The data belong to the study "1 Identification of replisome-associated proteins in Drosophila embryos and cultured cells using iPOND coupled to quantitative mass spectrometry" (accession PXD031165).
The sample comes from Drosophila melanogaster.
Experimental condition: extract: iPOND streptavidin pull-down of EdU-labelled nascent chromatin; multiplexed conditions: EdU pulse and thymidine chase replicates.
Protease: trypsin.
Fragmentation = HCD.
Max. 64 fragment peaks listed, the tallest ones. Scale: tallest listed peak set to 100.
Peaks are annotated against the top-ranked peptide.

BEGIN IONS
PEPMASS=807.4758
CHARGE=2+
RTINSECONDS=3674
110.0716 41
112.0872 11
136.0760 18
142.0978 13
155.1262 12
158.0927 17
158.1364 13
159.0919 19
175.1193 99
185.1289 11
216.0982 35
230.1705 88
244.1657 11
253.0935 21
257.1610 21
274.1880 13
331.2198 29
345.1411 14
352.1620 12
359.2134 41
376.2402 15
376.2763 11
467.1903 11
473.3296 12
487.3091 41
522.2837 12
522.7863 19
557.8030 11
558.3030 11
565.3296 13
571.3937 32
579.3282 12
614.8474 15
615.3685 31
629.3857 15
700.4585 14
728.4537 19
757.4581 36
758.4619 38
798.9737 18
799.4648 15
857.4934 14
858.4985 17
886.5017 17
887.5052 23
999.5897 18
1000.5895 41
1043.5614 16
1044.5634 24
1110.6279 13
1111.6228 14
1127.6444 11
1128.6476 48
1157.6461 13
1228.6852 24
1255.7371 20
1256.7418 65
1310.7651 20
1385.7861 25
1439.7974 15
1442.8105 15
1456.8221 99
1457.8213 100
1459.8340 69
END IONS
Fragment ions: immonium R-17 = 112.09; y1-17 = 158.09; y1 = 175.12; cleaved tag = 230.17; y2-17 = 257.16; y2 = 274.19; b2 = 487.31; b7(2+) = 522.28; y5 = 571.39; b3 = 615.37; a4 = 700.46; b4 = 728.45; y7 = 757.46; b5 = 857.49; y8 = 886.50; y9 = 999.59; b7 = 1043.56; y10-17 = 1110.63; y10-17 13C = 1111.62; y10 = 1127.64
Likeliest peptide: EK(+229.16)QLEGEIAIVR
Certainty: 0.99
Modified residues: a TMT 6/10/11-plex tag on K2 | Elemental formula: C68[13C]4H125N18[15N]O22 | Precursor error: +1.2 ppm | Intensity explained: 32% | Backbone bonds with an ion: 7 of 11 | Protein match: 2-oxoglutarate dehydrogenase, mitochondrial (Ogdh1, A8JNU6) | Species: Drosophila melanogaster | Precursor neutral mass: 1612.937 Da | Order taken from the database: E1-K2, G6-E7, I8-I10